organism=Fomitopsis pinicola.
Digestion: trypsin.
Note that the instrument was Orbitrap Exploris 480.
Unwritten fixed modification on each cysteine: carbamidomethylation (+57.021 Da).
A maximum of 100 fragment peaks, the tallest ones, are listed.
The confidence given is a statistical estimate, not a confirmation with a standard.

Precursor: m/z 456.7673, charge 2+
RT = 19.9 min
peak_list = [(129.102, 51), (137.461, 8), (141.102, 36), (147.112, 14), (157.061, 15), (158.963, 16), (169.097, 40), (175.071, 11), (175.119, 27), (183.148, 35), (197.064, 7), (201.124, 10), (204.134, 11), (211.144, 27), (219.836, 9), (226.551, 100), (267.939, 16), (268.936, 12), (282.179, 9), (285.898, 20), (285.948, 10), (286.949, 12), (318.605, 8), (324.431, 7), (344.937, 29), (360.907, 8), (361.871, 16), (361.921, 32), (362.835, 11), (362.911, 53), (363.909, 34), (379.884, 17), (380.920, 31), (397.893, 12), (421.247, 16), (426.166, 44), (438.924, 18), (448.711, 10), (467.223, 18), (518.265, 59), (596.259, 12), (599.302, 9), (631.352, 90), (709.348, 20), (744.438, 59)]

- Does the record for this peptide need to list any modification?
  No reportable modification.

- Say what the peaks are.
  175.119: y1+ +R
518.265: y4+ +SQQ
631.352: y5+ +L
744.438: y6+ +I
421.247: y7++ +P
169.097: b2+ +AP
282.179: b3+ +I
141.102: a2+

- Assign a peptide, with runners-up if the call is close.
  APILSQQR (98%)

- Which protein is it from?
  Uncharacterized protein (DAEQUDRAFT_729270, A0A165NQ69, Daedalea quercina), residues 510 to 517 (other genes whose proteins hold it: 1).

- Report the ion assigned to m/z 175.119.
  For m/z 175.119, the assignment is y1+: the last residue (R), charge 1+.

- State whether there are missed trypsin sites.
  No site was missed.